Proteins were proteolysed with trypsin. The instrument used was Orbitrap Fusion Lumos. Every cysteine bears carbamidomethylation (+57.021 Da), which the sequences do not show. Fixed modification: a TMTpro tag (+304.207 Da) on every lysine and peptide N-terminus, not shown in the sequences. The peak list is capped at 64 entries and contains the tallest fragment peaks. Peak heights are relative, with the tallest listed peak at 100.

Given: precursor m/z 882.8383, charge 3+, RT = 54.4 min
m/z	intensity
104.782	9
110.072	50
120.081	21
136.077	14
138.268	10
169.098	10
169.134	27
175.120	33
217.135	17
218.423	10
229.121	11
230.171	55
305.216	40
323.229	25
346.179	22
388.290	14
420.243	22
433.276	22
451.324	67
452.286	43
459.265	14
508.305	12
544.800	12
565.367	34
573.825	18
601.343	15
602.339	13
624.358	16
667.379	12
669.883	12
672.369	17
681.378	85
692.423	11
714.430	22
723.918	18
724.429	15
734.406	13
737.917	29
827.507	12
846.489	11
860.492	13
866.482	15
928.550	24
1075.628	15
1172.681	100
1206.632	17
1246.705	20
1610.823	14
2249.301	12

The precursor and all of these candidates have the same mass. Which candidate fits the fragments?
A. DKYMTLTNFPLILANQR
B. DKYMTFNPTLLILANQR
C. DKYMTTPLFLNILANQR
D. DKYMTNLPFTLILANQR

Option D: DKYMTNLPFTLILANQR.

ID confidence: near certain
Fragment ions: 175.120 (y1+), 601.343 (y5+), 714.430 (y6+), 827.507 (y7+), 928.550 (y8+), 1075.628 (y9+), 1172.681 (y10+), 420.243 (b1+), 508.305 (b3++), 573.825 (b4++), 624.358 (b5++), 681.378 (b6++), 737.917 (b7++), 672.369 (b6-H2O++), 346.179 (internal PFT), 459.265 (internal LPFT), 120.081 (Imm-F), 136.077 (Imm-Y), 305.216 (cleaved tag)